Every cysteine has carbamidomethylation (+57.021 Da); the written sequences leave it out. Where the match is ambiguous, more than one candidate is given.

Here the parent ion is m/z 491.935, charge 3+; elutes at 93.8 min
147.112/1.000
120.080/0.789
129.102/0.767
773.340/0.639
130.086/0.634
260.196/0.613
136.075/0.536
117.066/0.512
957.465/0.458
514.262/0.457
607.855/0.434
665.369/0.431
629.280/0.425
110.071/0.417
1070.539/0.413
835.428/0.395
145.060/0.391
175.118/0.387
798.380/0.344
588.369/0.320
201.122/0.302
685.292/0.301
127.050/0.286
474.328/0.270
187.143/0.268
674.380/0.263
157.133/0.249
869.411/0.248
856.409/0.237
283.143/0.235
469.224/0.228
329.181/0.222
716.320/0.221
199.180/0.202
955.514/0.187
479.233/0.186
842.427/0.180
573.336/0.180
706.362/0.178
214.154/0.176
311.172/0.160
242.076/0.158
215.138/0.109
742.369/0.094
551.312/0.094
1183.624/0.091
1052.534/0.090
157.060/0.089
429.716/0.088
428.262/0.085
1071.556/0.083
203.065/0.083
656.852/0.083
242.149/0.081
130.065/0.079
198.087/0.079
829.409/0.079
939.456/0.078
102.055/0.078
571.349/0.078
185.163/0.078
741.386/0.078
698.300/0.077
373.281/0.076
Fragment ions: 102.055: imm E, 117.066: a2, 127.050: b2-H2O, 129.102: y1-H2O, 130.086: y1-NH3, 145.060: b2, 147.112: y1, 187.143: y3(2+), 242.076: b3-H2O, 260.196: y2, 311.172: internal INT-H2O, 329.181: internal INT, 373.281: y3, 474.328: y4, 514.262: internal DLRE, 551.312: y9(2+), 571.349: y5-NH3, 588.369: y5, 607.855: y10(2+), 656.852: y11-NH3(2+), 665.369: y11(2+), 773.340: b7
Sequence: GSDLREDINTLIK
Estimated confidence: 99%
Modified residues: none | Elemental formula: C62H108N18O23 | Monoisotopic mass: 1472.7835 Da | Intensity explained: 46% | Bond coverage: 9 of 12 | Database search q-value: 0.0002 | Neutral mass: 1472.783 Da | Order not shown by the fragments: G1-S2, R5-D7

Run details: The origin of the sample is Mytilus edulis. Recorded for this sample: material: digestive gland mitochondria; extract: phosphoprotein enrichment; treatment: normoxic control. The protease here was trypsin. These spectra were measured on Q Exactive.